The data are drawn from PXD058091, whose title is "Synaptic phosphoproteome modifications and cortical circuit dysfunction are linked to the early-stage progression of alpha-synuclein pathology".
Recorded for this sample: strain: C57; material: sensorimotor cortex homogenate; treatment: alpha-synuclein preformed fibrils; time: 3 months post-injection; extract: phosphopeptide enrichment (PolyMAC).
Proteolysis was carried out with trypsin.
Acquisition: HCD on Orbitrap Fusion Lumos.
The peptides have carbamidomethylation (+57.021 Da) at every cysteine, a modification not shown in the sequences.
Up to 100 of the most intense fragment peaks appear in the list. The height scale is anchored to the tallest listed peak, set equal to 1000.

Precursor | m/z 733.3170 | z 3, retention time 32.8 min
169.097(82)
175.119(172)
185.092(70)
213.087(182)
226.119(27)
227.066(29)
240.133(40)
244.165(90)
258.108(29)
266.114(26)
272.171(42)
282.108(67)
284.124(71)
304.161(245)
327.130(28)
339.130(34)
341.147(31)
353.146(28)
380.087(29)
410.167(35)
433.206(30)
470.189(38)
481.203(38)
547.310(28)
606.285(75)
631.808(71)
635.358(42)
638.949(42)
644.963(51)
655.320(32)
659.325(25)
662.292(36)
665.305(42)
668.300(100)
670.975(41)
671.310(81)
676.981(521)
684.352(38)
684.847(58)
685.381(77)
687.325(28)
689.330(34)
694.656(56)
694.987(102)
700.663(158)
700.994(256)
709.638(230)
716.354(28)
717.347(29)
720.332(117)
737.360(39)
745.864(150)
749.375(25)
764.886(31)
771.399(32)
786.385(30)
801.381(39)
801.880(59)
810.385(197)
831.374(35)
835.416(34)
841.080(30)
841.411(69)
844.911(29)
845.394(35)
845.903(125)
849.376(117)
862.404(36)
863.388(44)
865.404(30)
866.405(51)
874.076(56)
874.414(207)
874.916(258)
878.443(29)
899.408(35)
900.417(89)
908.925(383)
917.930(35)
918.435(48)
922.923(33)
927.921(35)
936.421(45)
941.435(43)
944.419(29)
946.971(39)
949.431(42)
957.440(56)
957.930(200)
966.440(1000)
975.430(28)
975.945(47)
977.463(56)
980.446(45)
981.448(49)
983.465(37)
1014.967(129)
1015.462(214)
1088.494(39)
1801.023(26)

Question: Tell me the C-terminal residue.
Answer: It is arginine (R).

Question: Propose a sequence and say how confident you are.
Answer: APDS[Phospho]GAEVEREKETWEER (prob. 0.99)

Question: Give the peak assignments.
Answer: 169.097 = b2, 175.119 = y1, 185.092 = int PD-CO, 213.087 = int PD, 258.108 = int GAE, 266.114 = b3-H2O, 284.124 = b3, 304.161 = y2, 353.146 = b4-H3PO4, 380.087 = int PDS[Phospho], 410.167 = b5-H3PO4, 433.206 = y3, 481.203 = b6-H3PO4, 631.808 = y9++, 638.949 = y15+++, 687.325 = y10-H2O++, 700.663 = prec-H3PO4+++, 700.994 = prec-H3PO4+++ isotope, 709.638 = y17+++, 720.332 = y5, 745.864 = y11++, 801.381 = y12-H2O++, 801.880 = y12-NH3++, 810.385 = y12++, 845.903 = y13++, 849.376 = y6, 865.404 = y14-H2O++, 874.414 = y14++, 874.916 = y14++ isotope, 908.925 = y15-H3PO4++, 966.440 = y16-H3PO4++, 977.463 = y7, 1014.967 = y17-H3PO4++, 1015.462 = y17-H3PO4++ isotope, 1088.494 = y8-H2O